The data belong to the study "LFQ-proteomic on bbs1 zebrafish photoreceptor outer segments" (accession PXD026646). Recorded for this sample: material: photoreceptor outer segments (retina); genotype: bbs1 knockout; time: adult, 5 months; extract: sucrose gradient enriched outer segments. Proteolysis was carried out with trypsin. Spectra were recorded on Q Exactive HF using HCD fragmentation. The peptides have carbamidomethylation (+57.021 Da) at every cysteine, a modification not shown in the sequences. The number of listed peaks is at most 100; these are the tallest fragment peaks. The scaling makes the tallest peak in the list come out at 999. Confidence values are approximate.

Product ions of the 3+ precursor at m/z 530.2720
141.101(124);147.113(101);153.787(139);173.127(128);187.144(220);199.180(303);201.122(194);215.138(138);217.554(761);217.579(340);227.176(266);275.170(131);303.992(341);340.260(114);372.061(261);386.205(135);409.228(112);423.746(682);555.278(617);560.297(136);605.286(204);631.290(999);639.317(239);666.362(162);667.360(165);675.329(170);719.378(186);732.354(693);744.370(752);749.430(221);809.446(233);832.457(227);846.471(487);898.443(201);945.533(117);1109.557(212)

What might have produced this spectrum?
RLDMDLLGDGVEQK 0.99

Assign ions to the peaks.
147.113 (y1), 275.170 (y2), 386.205 (y3-H2O), 560.297 (y5), 631.290 (b5), 675.329 (y6), 732.354 (y7), 744.370 (b6)

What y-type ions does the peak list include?
y1, y2, y5, y6 and y7.

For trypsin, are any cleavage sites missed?
Number missed: 1, directly after R1.

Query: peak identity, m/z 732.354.
Identity of m/z 732.354: y7 - the last 7 residues (GDGVEQK), charge 1+.